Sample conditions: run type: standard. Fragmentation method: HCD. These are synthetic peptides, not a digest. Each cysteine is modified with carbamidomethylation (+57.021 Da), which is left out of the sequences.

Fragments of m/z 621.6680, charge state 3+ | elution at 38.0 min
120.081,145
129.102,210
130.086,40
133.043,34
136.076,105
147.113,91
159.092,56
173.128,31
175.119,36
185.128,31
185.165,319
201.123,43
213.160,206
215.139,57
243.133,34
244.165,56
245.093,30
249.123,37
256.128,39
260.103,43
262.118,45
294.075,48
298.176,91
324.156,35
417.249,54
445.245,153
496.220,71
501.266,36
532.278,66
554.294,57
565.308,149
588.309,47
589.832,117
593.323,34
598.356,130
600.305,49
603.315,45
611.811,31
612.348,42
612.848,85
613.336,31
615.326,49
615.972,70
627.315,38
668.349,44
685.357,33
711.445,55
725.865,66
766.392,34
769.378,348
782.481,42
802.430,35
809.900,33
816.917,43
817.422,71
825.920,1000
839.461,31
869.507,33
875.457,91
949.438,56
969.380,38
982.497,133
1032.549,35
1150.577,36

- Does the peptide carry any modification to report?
  No reportable modification.

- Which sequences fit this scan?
  LVLSDIDSRYISPEQK - 99%

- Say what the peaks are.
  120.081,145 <none>
129.102,210 <y1-H2O>
130.086,40 <y1-NH3>
133.043,34 <none>
136.076,105 <imm. Y>
147.113,91 <y1>
159.092,56 <none>
173.128,31 <int. LS-CO>
175.119,36 <none>
185.128,31 <none>
185.165,319 <a2>
201.123,43 <int. LS>
213.160,206 <b2>
215.139,57 <none>
243.133,34 <none>
244.165,56 <none>
245.093,30 <none>
249.123,37 <none>
256.128,39 <none>
260.103,43 <none>
262.118,45 <none>
294.075,48 <none>
298.176,91 <int. ISP>
324.156,35 <none>
417.249,54 <none>
445.245,153 <none>
496.220,71 <none>
501.266,36 <y4>
532.278,66 <none>
554.294,57 <y9²⁺>
565.308,149 <none>
588.309,47 <none>
589.832,117 <none>
593.323,34 <none>
598.356,130 <none>
600.305,49 <none>
603.315,45 <none>
611.811,31 <y10²⁺>
612.348,42 <none>
612.848,85 <none>
613.336,31 <none>
615.326,49 <none>
615.972,70 <none>
627.315,38 <none>
668.349,44 <y11²⁺>
685.357,33 <none>
711.445,55 <none>
725.865,66 <y12²⁺>
766.392,34 <none>
769.378,348 <y13²⁺>
782.481,42 <none>
802.430,35 <none>
809.900,33 <none>
816.917,43 <y14-H2O²⁺>
817.422,71 <y14-H2O²⁺ iso1>
825.920,1000 <y14²⁺>
839.461,31 <none>
869.507,33 <none>
875.457,91 <y15²⁺>
949.438,56 <none>
969.380,38 <none>
982.497,133 <none>
1032.549,35 <none>
1150.577,36 <none>

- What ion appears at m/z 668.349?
  That's y11²⁺ at m/z 668.349, in other words the last 11 residues (IDSRYISPEQK), charge 2+.

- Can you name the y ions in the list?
  y1, y4, y9, y10, y11, y12, y13, y14 and y15.

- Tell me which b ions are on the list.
  b2.